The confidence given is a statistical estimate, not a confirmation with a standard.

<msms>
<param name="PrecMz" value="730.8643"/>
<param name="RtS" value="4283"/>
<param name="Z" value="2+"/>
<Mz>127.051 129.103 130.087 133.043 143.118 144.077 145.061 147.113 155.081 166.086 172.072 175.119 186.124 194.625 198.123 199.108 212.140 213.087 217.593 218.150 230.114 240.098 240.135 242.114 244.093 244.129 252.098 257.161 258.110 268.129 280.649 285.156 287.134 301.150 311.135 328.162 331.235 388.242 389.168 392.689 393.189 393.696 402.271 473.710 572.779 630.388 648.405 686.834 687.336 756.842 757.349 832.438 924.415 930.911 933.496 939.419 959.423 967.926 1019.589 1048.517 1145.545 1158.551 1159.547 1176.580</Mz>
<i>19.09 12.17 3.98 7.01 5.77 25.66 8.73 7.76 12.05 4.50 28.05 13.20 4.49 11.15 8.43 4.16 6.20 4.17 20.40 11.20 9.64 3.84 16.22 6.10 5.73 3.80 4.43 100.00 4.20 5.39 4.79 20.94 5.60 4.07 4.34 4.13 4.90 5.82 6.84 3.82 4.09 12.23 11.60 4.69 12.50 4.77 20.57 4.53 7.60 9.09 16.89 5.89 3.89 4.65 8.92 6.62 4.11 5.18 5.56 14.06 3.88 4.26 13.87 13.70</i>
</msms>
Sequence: [+57.0215]-NIQDTSDLDAIAK, 0.85; alternatively another sequence or form, 0.15
Precursor mass error: -1.0 ppm
Cleavages seen: 10 of 12
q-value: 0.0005
Protein: Constitutive coactivator of PPAR-gamma-like protein 1 (FAM120A, Q9NZB2)
Taxon: Homo sapiens
Neutral mass: 1459.714 Da
Peaks accounted for: [(129.103, "y1-H2O"), (130.087, "y1-NH3"), (144.077, "a1"), (147.113, "y1"), (172.072, "b1"), (218.150, "y2"), (244.093, "int(QD)"), (257.161, "a2"), (268.129, "b2-NH3"), (285.156, "b2"), (331.235, "y3"), (402.271, "y4"), (630.388, "y6"), (832.438, "y8"), (933.496, "y9"), (1048.517, "y10"), (1159.547, "y11-NH3"), (1176.580, "y11")]

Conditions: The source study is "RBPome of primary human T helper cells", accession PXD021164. The sample originates from Homo sapiens. The sample was digested using trypsin. Acquisition: HCD on Q Exactive HF.